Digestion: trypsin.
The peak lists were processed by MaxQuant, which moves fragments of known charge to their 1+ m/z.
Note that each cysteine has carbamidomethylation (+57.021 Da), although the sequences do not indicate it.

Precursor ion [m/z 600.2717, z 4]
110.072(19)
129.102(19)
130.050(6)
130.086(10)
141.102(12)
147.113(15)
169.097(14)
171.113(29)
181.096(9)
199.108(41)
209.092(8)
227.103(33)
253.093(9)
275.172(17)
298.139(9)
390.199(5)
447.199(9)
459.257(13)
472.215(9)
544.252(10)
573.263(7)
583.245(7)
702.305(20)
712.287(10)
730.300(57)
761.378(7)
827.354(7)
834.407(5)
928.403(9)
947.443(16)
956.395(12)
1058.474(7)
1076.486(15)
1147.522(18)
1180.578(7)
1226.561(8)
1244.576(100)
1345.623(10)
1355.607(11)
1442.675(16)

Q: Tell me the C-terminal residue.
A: The residue is lysine (K).

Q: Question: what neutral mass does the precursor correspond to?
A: Computed: 2397.058 Da. Method: (m/z − 1.00728) × 4.

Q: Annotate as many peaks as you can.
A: 147.113 [y1 +K] | 275.172 [y3 +GA] | 390.199 [y4 +D] | 761.378 [y7 +NKE] | 947.443 [y9 +GE] | 1076.486 [y10 +E] | 1147.522 [y11 +A] | 1244.576 [y12 +P] | 1345.623 [y13 +T] | 1442.675 [y14 +P] | 472.215 [b4] | 730.300 [b6 +EE] | 827.354 [b7 +P] | 956.395 [b8 +E] | 129.102 [y1-H2O] | 130.086 [y1-NH3] | 1058.474 [y10-H2O] | 1226.561 [y12-H2O] | 583.245 [b5-H2O] | 712.287 [b6-H2O] | 702.305 [a6] | 928.403 [a8] | 141.102 [internal PA-CO] | 169.097 [internal PA] | 171.113 [internal PT-CO] | 181.096 [internal PT-H2O] | 199.108 [internal PT] | 209.092 [internal EP-H2O] | 227.103 [internal EP] | 298.139 [internal PAE]

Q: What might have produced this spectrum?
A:
* ERGEEEPEPTPAEGENKEDGAK | 0.99